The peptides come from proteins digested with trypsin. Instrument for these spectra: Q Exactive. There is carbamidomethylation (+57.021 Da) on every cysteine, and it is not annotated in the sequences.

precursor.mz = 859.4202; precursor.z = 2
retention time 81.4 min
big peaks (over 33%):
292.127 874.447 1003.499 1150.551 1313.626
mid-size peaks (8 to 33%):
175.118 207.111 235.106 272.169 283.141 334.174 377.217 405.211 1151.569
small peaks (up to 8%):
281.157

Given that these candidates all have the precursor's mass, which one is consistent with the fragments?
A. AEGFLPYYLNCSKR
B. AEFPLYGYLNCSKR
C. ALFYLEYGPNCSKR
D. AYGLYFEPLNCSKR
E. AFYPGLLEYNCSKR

Answer: D, AYGLYFEPLNCSKR. How many b and y ions does each candidate match? 1 for A, 1 for B, 1 for C, 8 for D and 1 for E.

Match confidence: 0.99
Assignments:
* 175.118 = y1
* 874.447 = y7
* 1003.499 = y8
* 1150.551 = y9
* 1313.626 = y10
* 235.106 = b2
* 292.127 = b3
* 405.211 = b4
* 207.111 = a2
* 377.217 = a4
* 334.174 = internal YGL